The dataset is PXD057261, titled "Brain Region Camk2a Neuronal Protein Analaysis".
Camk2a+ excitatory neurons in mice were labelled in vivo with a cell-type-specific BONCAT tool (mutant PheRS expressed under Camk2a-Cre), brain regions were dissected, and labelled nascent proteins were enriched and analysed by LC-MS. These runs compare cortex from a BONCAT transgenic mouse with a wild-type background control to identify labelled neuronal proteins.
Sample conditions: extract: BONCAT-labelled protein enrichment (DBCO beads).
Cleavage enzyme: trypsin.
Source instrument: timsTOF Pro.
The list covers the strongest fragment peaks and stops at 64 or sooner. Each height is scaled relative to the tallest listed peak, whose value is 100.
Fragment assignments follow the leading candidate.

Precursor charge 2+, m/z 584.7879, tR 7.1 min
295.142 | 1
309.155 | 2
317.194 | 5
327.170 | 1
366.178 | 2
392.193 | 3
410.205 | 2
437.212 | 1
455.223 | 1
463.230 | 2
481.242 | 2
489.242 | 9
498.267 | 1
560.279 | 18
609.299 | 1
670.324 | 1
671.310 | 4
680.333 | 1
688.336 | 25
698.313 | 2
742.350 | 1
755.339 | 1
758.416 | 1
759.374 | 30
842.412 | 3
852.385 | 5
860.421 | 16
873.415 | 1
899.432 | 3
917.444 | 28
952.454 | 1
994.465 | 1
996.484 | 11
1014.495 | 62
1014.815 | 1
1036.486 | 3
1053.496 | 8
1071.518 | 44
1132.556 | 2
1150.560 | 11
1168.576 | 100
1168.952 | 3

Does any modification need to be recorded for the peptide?
Modifications to report: none.

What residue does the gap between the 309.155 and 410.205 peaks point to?
The gap comes to 101.050. The residue that fits is threonine (T), residue mass 101.048.

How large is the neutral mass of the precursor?
Mass (neutral) 1167.561 Da, computed as (m/z − 1.00728) × 2.

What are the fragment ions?
y3 (317.194); y5 (489.242); y6 (560.279); y7 (688.336); y8 (759.374); y9 (860.421); y10 (917.444); y11 (1014.495); y12 (1071.518); b4 (309.155); b5 (410.205); b6 (481.242); b7 (609.299); b8 (680.333); b10 (852.385); b12 (994.465); y7-H2O (670.324); y7-NH3 (671.310); y8-NH3 (742.350); y9-H2O (842.412); y10-H2O (899.432); y11-H2O (996.484); b5-H2O (392.193); b6-H2O (463.230); p (1168.576); int. PGTAQ (455.223)

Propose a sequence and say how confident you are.
PGPGTAQAGDAAR
Confidence: almost certain, 99%

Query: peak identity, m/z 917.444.
Peak m/z 917.444 -> y10: the last 10 residues (GTAQAGDAAR), charge 1+.

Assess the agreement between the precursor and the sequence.
The calculated value is m/z 584.7889, and the resulting error is -1.7 ppm.